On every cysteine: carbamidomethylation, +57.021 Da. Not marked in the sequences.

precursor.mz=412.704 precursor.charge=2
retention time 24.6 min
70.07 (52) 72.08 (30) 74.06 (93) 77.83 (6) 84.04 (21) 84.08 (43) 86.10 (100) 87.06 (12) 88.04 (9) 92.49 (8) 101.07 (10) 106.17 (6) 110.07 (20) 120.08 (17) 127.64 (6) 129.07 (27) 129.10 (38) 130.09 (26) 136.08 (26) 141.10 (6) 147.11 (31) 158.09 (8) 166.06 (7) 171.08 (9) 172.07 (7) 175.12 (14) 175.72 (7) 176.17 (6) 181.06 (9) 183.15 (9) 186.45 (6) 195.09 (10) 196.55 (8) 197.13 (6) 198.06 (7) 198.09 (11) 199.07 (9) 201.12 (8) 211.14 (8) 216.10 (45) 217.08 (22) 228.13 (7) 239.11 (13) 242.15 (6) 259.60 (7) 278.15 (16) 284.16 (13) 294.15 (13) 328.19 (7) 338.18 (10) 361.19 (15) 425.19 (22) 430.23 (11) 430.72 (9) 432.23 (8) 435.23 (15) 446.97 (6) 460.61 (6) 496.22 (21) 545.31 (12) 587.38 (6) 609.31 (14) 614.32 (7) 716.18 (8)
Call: TNLAM(ox)MK [strong]
PTMs: oxidation on M5
Elemental formula: C33H61N9O11S2
Residues the ladder does not order: T1-N2
Peaks accounted for:
ion	m/z
imm. L/I	86.10
a1	74.06
b2	216.10
imm. K-NH3	84.08
y1-H2O	129.10
y1	147.11
y1-NH3	130.09
y3	425.19
y4	496.22
y2	278.15
y3-CH4SO	361.19
y5	609.31
y5-CH4SO	545.31
imm. N	87.06
b2-H2O	198.09
b2-NH3	199.07
y4-CH4SO	432.23

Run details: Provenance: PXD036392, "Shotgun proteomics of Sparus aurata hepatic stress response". The sample was prepared from Sparus aurata. Conditions of this sample: material: liver; trial: net handling; time: 45 days. Proteolysis: trypsin. Instrument | Q Exactive.